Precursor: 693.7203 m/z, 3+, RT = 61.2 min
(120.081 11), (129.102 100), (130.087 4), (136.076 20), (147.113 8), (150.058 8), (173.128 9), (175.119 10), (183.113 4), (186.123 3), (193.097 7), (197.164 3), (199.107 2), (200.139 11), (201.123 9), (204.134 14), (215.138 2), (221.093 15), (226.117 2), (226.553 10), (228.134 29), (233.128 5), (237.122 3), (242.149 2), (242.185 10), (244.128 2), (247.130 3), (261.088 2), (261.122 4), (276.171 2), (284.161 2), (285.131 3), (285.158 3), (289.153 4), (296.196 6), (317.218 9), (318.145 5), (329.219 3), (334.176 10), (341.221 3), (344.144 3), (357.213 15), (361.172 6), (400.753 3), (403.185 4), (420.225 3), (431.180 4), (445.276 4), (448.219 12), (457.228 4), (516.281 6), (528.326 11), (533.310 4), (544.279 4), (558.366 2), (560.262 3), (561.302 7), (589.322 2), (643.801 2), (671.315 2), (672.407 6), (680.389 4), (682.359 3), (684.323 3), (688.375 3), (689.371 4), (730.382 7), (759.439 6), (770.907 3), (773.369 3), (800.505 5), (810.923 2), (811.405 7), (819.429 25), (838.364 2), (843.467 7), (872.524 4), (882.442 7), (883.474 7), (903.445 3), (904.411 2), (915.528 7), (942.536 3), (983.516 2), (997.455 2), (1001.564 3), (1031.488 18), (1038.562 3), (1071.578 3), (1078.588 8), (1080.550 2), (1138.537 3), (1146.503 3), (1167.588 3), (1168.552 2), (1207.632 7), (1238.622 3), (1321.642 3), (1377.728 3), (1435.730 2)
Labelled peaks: 129.102 (y1-H2O), 130.087 (y1-NH3), 136.076 (immonium Y), 147.113 (y1), 173.128 (a2), 183.113 (b2-H2O), 186.123 (y2-H2O), 201.123 (b2), 204.134 (y2), 296.196 (b3-H2O), 317.218 (y3), 318.145 (internal-PYG), 329.219 (internal-SLK), 334.176 (internal-YGI), 400.753 (y7++), 445.276 (y4), 558.366 (y5), 589.322 (y15+++), 672.407 (y6), 689.371 (y12++), 759.439 (b7), 770.907 (y13++), 800.505 (y7), 810.923 (y14-NH3++), 819.429 (y14++), 872.524 (b8), 883.474 (y15++), 915.528 (y8), 1001.564 (b9), 1078.588 (y9), 1207.632 (y10), 1377.728 (y12)
Match: LSLKPYGIEYDKNIQLGK
Confidence: tentative, 50%
Other possibilities: ISLKPYGIEYDKNIQLGK [tentative, 50%]
Observed mass: 2078.139 Da

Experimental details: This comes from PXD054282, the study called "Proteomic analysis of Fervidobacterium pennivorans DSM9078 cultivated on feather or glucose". In terms of species, the sample is from Fervidobacterium pennivorans DSM 9078. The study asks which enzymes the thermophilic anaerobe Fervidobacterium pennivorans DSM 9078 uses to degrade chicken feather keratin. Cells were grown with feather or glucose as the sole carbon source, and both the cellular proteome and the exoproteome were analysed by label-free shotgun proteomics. Conditions of this sample: strain: DSM 9078; genome: CP003260. Protease: trypsin. Data acquired on Orbitrap Exploris 480.